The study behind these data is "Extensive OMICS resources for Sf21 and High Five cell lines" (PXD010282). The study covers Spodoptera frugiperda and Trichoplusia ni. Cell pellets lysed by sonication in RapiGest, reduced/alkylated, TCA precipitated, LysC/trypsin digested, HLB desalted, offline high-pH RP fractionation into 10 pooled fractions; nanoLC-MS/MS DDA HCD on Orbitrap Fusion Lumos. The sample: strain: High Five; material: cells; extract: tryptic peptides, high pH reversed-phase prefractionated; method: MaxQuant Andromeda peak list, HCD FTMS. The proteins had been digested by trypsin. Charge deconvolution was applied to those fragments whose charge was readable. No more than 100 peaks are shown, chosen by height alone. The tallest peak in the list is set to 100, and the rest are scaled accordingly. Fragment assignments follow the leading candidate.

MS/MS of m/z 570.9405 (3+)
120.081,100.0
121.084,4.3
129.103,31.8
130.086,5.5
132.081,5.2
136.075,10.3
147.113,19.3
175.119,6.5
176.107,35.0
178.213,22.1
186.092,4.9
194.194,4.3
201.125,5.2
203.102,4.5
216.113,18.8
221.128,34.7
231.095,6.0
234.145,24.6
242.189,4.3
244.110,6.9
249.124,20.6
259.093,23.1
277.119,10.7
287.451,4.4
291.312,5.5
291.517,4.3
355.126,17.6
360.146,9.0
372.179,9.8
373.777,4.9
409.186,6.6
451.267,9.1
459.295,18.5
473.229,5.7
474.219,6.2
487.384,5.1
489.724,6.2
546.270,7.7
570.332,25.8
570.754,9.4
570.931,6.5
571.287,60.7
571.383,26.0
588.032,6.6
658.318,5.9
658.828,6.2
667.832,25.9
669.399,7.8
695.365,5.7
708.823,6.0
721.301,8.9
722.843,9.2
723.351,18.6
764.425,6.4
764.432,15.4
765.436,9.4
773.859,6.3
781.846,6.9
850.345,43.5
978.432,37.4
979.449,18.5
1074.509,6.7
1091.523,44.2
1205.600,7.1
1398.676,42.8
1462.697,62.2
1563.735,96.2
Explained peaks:
120.081  F immonium
1563.735  y13
1462.697  y12
1091.523  y9
850.345  y7
978.432  y8
221.128  a2
129.103  y1-H2O
234.145  y2
259.093  int EE
249.124  b2
147.113  y1
372.179  int EEI
722.843  y12-H2O 2+
721.301  y6
546.270  y9 2+
773.859  b13-H2O 2+
474.219  y4-NH3
489.724  y8 2+
658.318  y11-H2O 2+
130.086  y1-NH3
242.189  int LK
121.084  F immonium isotope
Top candidate: FTEEILKEDDQESK (prob. 99%)
Modified residues: none
Elemental formula: C73H115N17O30
Precursor neutral mass: 1709.800 Da
Order taken from the database: E3-I5, D9-E12